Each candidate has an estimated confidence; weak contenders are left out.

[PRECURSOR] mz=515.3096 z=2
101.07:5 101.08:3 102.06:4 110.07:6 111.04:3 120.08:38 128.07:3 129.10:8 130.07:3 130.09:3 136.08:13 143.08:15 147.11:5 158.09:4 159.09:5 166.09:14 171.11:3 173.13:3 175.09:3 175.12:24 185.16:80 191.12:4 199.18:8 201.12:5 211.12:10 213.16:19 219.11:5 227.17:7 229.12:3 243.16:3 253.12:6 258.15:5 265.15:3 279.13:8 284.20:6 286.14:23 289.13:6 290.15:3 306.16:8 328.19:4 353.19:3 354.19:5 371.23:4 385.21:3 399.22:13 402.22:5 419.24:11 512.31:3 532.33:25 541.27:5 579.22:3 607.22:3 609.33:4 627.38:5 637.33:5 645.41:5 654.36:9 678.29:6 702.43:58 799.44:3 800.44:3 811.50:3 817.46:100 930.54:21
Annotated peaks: 175.12 is y1 +R, 306.16 is y2 +M, 419.24 is y3 +I, 532.33 is y4 +L, 645.41 is y5 +L, 702.43 is y6 +G, 817.46 is y7 +D, 930.54 is y8 +L, 213.16 is b2 +VL, 328.19 is b3 +D, 385.21 is b4 +G, 158.09 is y1-NH3, 289.13 is y2-NH3, 402.22 is y3-NH3, 799.44 is y7-H2O, 800.44 is y7-NH3, 185.16 is a2, 171.11 is int(GL), 199.18 is int(LL-CO), 201.12 is int(LD-CO), 227.17 is int(LL), 229.12 is int(LD), 284.20 is int(GLL), 286.14 is int(LDG), 399.22 is int(LDGL)
Possible sequences:
* VLDGLLIMR, very high
Mods: none; Bond coverage: 8 of 8; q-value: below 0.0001; From protein: Peptidyl-prolyl cis-trans isomerase (Dmel\CG17266, Q4V5H1); Residues: 150-158; Species: Drosophila melanogaster; Precursor neutral mass: 1028.605 Da; Order taken from the database: none

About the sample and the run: The sample is from Drosophila melanogaster. Enzyme: trypsin. Data were collected with HCD fragmentation on Q Exactive.